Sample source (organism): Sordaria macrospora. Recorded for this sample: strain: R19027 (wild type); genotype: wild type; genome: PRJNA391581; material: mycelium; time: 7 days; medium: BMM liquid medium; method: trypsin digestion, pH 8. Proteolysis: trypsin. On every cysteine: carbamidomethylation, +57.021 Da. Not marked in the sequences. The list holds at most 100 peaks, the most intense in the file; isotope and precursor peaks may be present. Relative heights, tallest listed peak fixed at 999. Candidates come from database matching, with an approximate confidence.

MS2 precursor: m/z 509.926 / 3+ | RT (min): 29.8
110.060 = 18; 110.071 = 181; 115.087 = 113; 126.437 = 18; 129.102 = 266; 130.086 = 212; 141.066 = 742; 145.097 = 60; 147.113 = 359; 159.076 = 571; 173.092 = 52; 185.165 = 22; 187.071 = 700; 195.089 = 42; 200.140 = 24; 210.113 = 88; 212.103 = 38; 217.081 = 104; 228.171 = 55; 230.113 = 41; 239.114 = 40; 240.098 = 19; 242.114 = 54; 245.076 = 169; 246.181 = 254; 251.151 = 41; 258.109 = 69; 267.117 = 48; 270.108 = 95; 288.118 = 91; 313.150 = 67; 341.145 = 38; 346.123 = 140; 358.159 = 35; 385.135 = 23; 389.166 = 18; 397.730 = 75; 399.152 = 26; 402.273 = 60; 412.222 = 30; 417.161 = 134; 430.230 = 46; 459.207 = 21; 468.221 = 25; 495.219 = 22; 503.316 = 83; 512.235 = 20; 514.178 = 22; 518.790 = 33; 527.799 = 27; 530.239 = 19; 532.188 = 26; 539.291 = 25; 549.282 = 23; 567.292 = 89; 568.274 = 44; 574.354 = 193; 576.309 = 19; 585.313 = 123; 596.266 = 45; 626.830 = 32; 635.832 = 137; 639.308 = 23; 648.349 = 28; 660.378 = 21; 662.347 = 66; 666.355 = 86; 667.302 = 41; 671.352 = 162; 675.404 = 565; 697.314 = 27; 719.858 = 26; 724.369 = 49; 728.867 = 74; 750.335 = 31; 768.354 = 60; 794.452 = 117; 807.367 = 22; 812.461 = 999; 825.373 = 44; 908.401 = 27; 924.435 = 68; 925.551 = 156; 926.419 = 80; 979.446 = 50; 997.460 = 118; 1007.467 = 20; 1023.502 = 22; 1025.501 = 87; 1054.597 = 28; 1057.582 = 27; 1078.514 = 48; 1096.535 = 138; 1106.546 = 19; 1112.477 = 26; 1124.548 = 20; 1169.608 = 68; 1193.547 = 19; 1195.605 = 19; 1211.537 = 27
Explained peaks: 147.113 y1 +K, 246.181 y2 +V, 402.273 y4 +GV, 503.316 y5 +T, 574.354 y6 +A, 675.404 y7 +T, 812.461 y8 +H, 925.551 y9 +I, 1054.597 y10 +E, 527.799 y10²⁺, 1169.608 y11 +D, 585.313 y11²⁺, 635.832 y12²⁺ +T, 671.352 y13²⁺ +A, 728.867 y14²⁺ +D, 187.071 b2 +AD, 258.109 b3 +A, 129.102 y1-H2O, 130.086 y1-NH3, 228.171 y2-H2O, 794.452 y8-H2O, 397.730 y8-H2O²⁺, 518.790 y10-H2O²⁺, 576.309 y11-H2O²⁺, 626.830 y12-H2O²⁺, 662.347 y13-H2O²⁺, 719.858 y14-H2O²⁺, 240.098 b3-H2O, 341.145 b4-H2O, 159.076 a2, 230.113 a3, 145.097 int(AT-CO), 173.092 int(AT), 217.081 int(TD), 239.114 int(HT), 245.076 int(DE), 251.151 int(IH), 270.108 int(DAT-H2O), 288.118 int(DAT), 346.123 int(TDE), 358.159 int(DEI), 417.161 int(ATDE), 459.207 int(TDEI), 495.219 int(DEIH), 110.071 immonium H
Candidate peptides: {"ADATDEIHTATGVVK": "99%"}
Modified residues: none
Monoisotopic mass: 1526.7577 Da
Bonds covered: 13 of 14
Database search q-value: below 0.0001
Source protein: glutathione-specific gamma-glutamylcyclotransferase (SMACR_04281, A0A8S9A1N4)
Location: 189-203
Organism: Sordaria macrospora
Order taken from the database: G12-V13